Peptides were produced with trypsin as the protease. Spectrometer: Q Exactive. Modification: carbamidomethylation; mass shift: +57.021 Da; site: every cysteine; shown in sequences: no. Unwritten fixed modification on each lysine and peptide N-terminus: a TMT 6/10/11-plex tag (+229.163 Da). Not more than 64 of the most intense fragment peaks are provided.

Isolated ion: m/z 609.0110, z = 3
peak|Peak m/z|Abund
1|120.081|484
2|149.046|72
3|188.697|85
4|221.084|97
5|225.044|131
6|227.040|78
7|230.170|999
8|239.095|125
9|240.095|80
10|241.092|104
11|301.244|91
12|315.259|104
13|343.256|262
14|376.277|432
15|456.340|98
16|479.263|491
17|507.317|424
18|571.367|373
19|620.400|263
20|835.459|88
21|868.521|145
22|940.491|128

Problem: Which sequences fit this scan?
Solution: ILDRDDFTIMK [firm]

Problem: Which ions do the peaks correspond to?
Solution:
ion	m/z
intact tag	230.170
b6++	479.263
F immonium	120.081
y1	376.277
y2	507.317
b3	571.367
y3	620.400
b1	343.256
y5	868.521
b6-NH3	940.491
a1	315.259
b2	456.340

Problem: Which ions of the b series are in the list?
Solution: b1, b2, b3 and b6.

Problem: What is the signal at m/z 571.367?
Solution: m/z 571.367, ion b3, the first 3 residues (ILD), charge 1+.

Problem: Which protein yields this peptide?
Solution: Glycogen [starch] synthase, liver isoform X1 (gys2, A0AC58J5J7), residues 420 to 430.